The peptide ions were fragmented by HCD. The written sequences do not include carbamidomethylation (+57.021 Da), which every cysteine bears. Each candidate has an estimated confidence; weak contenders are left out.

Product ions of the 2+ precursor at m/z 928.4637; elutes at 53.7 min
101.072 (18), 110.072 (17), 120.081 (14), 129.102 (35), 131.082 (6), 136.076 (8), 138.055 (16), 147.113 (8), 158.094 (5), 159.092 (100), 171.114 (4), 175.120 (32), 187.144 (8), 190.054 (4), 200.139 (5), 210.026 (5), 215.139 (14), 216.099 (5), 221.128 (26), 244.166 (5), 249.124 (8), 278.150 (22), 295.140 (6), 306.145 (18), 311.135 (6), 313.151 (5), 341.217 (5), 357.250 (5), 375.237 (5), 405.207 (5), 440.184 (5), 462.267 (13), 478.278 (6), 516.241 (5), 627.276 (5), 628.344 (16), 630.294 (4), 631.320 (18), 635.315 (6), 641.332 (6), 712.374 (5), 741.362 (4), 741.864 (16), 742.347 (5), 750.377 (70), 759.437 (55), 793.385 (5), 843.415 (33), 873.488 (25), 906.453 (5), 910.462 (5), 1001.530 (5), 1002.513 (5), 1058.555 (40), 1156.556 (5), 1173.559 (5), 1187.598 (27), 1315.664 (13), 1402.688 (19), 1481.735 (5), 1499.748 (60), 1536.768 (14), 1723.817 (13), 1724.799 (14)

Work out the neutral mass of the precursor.
(m/z − 1.00728) × 2 = 1854.913 Da.

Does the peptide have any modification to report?
Modifications to report: none.

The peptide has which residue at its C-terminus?
Arginine, R.

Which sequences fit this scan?
1. VAWPSQEGQNPSLSSIR, probability 90%

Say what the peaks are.
101.07 Imm-Q
158.09 y1-NH3+
159.09 Imm-W
171.11 b2+
175.12 y1+
216.10 int. SQ
295.14 int. PSQ-H2O
313.15 int. PSQ
375.24 y3+
462.27 y4+
627.28 int. PSQEGQ
741.36 y14-H2O++
741.86 y14-NH3++
750.38 y14++
759.44 y7+
843.42 y15++
873.49 y8+
1001.53 y9+
1058.56 y10+
1187.60 y11+
1315.66 y12+
1402.69 y13+
1481.74 y14-H2O+
1499.75 y14+

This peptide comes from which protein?
Carbamoyl-phosphate synthase [ammonia], mitochondrial (CPS1, P31327), residues 1408 to 1424.

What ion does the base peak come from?
mz=159.092; ion=Imm-W; description=the immonium ion of tryptophan